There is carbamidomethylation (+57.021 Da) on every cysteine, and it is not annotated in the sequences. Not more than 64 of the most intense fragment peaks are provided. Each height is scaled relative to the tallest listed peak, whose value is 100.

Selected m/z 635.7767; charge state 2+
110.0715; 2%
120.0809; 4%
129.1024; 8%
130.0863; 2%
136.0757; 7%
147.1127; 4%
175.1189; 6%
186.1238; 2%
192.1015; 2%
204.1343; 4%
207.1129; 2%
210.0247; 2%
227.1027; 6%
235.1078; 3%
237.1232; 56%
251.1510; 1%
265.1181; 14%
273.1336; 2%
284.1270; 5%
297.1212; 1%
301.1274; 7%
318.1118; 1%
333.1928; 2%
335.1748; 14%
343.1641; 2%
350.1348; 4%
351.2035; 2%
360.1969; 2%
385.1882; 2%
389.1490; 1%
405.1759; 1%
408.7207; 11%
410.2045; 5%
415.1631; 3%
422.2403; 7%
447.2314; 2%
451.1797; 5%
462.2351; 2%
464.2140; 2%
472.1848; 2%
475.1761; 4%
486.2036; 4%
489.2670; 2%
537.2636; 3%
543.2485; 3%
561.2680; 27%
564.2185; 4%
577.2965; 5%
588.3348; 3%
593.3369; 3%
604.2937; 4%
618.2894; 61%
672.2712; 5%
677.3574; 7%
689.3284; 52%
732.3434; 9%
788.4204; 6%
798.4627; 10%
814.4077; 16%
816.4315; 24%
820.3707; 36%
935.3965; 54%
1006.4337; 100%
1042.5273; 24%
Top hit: TYADMAGPEMGK - 99%
Formula: C53H83N13O19S2 | Precursor mass error: +1.5 ppm | Share of listed intensity explained: 69% | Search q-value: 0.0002 | From protein: Mitochondrial phosphate carrier protein (PPAR00522_LOCUS16904, A0A7S0V9K2) | Location: 133-144 | Measured neutral mass: 1269.539 Da
Fragment matches: 147.1127 = y1, 204.1343 = y2, 335.1748 = y3, 464.2140 = y4, 561.2680 = y5, 618.2894 = y6, 689.3284 = y7, 820.3707 = y8, 935.3965 = y9, 1006.4337 = y10, 265.1181 = b2, 451.1797 = b4, 129.1024 = y1-H2O, 130.0863 = y1-NH3, 186.1238 = y2-H2O, 237.1232 = a2, 207.1129 = internal YA-CO, 227.1027 = internal PE, 235.1078 = internal YA, 318.1118 = internal ADM, 350.1348 = internal YAD, 389.1490 = internal ADMA, 415.1631 = internal GPEM, 136.0757 = Imm-Y

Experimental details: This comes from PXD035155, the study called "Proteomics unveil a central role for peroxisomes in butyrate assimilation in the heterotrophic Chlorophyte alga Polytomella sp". Sample species: Polytomella sp. SAG 198.80. Sample details: strain: SAG 198.80; material: cells; medium: HAP medium with acetate (1 gC/L); time: exponential growth phase. The proteins had been digested by trypsin. Data acquired on Q Exactive HF.